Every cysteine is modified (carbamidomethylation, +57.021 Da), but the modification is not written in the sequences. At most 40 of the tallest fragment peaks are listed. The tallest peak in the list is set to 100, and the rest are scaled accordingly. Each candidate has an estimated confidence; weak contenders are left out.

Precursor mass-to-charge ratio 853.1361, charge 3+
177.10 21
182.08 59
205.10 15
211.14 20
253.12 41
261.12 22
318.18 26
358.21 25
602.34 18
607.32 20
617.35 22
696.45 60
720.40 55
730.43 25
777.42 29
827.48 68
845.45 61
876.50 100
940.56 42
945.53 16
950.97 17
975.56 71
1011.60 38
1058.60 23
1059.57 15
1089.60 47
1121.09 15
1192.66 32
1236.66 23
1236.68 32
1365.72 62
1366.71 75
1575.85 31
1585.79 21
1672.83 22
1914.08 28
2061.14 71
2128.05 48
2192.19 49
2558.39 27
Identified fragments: 182.08 (y1), 211.14 (int(PL)), 253.12 (y2), 358.21 (int(PLF)), 602.34 (int(PLFML)), 607.32 (b5), 696.45 (int(PLKPLF)), 720.40 (b6), 777.42 (b7), 876.50 (b8), 975.56 (b9), 1089.60 (b10), 1192.66 (y10), 1236.68 (b11), 1365.72 (b12), 1366.71 (b12 M+1), 1575.85 (b14), 1914.08 (b17), 2061.14 (b18), 2192.19 (b19)
Top hit: LLHDQIGVVNFEPLKPLFMLAY
Match confidence: firm
Mods: none
Explained intensity: 62%
Bond coverage: 14 of 21
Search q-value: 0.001
From protein: Coatomer subunit alpha (NEMVEDRAFT_v1g187173, A7S9A4)
Location: 942-963
Observed mass: 2556.386 Da
Order taken from the database: L1-Q5, P13-L14, K15-L17

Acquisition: Origin (species): Nematostella vectensis. The peptides come from proteins digested with trypsin. Measured on Q Exactive. These are deconvoluted peaks, so an ion of higher charge, the precursor included, can appear at its 1+ m/z.